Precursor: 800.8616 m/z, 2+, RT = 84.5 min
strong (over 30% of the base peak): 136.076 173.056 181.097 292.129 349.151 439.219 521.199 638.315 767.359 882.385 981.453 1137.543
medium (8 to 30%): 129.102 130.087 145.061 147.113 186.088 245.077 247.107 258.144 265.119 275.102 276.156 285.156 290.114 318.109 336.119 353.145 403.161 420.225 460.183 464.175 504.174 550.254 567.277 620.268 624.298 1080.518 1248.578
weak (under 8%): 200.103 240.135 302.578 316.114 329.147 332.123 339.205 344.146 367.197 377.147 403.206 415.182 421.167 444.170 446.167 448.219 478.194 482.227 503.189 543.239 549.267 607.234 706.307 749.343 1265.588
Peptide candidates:
* (+43.01)-EYQGVVDEAQYEK 90%
Elemental formula: C69H101N17O27
Monoisotopic mass: 1599.7053 Da
Bond coverage: 12 of 12
Explained peaks: 129.102 y1-H2O, 130.087 y1-NH3, 136.076 imm Y, 145.061 a1, 147.113 y1, 173.056 b1, 186.088 int(QG), 200.103 int(AQ), 245.077 int(DE), 258.144 y2-H2O, 276.156 y2, 285.156 int(QGV), 292.129 int(YQ), 316.114 int(DEA), 318.109 b2-H2O, 329.147 int(EAQ), 336.119 b2, 344.146 int(VDE), 349.151 int(YQG), 415.182 int(VDEA), 439.219 y3, 444.170 int(DEAQ), 446.167 b3-H2O, 448.219 int(YQGV), 464.175 b3, 482.227 y8-H2O++, 503.189 b4-H2O, 504.174 b4-NH3, 521.199 b4, 549.267 y4-H2O, 550.254 y4-NH3, 567.277 y4, 620.268 b5, 624.298 y11-H2O++, 638.315 y5, 749.343 y6-H2O, 767.359 y6, 882.385 y7, 981.453 y8, 1080.518 y9, 1137.543 y10, 1248.578 y11-NH3

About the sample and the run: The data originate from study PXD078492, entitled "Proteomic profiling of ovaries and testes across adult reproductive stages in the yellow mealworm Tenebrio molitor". This sample is of Tenebrio molitor origin. Sample details: material: ovary; time: 1 days post-eclosion. The proteins had been digested by trypsin. How were the spectra acquired? On Q Exactive HF, using HCD.